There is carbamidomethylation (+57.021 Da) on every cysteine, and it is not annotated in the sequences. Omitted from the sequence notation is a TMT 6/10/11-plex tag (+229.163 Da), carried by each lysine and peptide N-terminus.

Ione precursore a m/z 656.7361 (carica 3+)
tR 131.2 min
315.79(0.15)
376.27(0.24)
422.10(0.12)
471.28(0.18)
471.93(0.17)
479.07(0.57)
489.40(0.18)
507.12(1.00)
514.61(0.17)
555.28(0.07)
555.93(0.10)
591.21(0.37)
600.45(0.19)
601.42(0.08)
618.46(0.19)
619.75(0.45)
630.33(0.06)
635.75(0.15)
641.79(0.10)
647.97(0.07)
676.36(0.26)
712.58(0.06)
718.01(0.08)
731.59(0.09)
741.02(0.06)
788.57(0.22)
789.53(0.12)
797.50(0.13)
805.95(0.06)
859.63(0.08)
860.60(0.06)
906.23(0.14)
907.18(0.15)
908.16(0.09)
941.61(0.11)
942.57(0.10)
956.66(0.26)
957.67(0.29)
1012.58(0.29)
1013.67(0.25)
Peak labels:
mz,ion
376.27,y1
489.40,y2
618.46,y3
788.57,y5
859.63,y6
956.66,y7
479.07,y7^2+
514.61,y8^2+
630.33,b3
315.79,b3^2+
941.61,b6
1012.58,b7
507.12,b7^2+
591.21,b9^2+
619.75,b10^2+
676.36,b11^2+
600.45,y3-18
731.59,y4 or b12-18^2+
789.53,y5 isotope
Candidate: REDLVVAPAGIT[Formyl]LK (prob. 90%)
Mass error: +2.2 ppm | Matched intensity: 66% | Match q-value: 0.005 | Source protein: Inosine-5'-monophosphate dehydrogenase 2 (IMPDH2, P12268) | Location: 182-195 | Taxon: Homo sapiens | Observed mass: 1967.186 Da

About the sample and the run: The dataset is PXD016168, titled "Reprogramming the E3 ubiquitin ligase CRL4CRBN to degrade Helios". The sample under study is from Homo sapiens. Experimental condition: run type: fraction series; strain: Jurkat; material: cells; health: T-cell acute lymphoblastic leukemia cell line; time: 4 hours; tmt channels: vehicle (DMSO) x3, ALV1 1 µM, ALV2 1 µM; fraction: 11. Protease used: trypsin. Precursors were fragmented using CID; instrument: Orbitrap Fusion Lumos. Low-resolution MS/MS; allow 0.5 m/z on fragment masses.